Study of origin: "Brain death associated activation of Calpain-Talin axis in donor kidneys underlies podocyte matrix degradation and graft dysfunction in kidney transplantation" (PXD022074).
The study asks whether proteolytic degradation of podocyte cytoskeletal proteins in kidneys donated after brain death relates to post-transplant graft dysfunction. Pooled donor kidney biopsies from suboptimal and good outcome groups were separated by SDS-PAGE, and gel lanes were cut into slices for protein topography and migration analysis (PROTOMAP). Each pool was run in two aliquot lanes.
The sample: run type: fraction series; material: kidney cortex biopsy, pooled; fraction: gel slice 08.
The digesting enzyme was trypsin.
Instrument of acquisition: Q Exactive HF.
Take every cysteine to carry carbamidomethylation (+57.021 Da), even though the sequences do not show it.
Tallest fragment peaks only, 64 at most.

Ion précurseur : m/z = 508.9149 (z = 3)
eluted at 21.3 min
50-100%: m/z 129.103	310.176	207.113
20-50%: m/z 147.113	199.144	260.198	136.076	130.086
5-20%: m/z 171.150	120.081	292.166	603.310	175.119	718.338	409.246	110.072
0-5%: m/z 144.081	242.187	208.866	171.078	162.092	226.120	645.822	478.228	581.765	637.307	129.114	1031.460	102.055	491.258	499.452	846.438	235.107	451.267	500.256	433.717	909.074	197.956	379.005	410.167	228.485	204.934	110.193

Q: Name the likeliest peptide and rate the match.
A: SFKDSNKDGNGDLK
Match probability: 99%

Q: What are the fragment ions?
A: 129.103: y(1)-H2O | 207.113: a(2) | 147.113: y(1) | 260.198: y(2) | 130.086: y(1)-NH3 | 120.081: imm. F | 603.310: y(6) | 718.338: y(7) | 242.187: y(2)-H2O | 645.822: y(12)++ | 478.228: b(4) | 581.765: y(11)++ | 637.307: y(12)-NH3++ | 846.438: y(8) | 235.107: b(2)

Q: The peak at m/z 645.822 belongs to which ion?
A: That peak, m/z 645.822, is y(12)++: the last 12 residues (KDSNKDGNGDLK), charge 2+.